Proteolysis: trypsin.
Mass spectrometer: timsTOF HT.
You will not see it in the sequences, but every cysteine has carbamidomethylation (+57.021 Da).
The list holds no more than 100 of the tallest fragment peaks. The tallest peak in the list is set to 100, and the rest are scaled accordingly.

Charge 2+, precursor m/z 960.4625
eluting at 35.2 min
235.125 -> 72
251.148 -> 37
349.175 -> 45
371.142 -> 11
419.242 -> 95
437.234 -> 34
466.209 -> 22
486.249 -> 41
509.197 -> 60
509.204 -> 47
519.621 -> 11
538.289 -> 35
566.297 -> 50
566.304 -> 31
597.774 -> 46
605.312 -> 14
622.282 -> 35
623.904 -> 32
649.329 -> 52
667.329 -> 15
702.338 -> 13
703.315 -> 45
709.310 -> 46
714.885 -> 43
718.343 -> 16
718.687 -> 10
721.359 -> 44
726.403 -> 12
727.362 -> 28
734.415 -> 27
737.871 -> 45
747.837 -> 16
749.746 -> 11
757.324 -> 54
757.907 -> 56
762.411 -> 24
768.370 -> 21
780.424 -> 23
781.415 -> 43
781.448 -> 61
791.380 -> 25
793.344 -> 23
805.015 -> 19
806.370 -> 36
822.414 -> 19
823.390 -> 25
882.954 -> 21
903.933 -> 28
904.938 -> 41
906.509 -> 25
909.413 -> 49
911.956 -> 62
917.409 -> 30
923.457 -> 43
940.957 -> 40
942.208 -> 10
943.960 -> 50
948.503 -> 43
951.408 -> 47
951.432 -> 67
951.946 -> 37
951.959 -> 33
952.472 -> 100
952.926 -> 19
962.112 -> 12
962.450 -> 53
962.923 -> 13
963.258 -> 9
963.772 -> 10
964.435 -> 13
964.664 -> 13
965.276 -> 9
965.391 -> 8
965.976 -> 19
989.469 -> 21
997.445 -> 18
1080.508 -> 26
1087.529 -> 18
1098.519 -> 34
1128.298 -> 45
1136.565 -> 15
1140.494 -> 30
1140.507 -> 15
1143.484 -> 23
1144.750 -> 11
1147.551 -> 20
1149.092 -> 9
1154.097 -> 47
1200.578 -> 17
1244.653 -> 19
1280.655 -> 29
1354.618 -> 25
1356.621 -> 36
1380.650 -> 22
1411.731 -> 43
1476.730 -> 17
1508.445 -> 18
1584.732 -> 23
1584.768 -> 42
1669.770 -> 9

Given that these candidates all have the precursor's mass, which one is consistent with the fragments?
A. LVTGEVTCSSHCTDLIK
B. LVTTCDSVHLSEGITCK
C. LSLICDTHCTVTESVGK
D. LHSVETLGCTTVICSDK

Choose D, LHSVETLGCTTVICSDK.

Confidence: 0.99
Peak assignments: b2 251.148 | y3 349.175 | b4-H2O 419.242 | y4 509.204 | b5 566.297 | y5 622.282 | b6-H2O 649.329 | b6 667.329 | y6 721.359 | b7-H2O 762.411 | b7 780.424 | y7 822.414 | y16++ 903.933 | y8 923.457 | parent-NH3++ 951.946 | b10-H2O 1080.508 | b10 1098.519 | y10 1140.507 | b12-H2O 1280.655 | y12 1354.618 | b13 1411.731 | y15 1669.770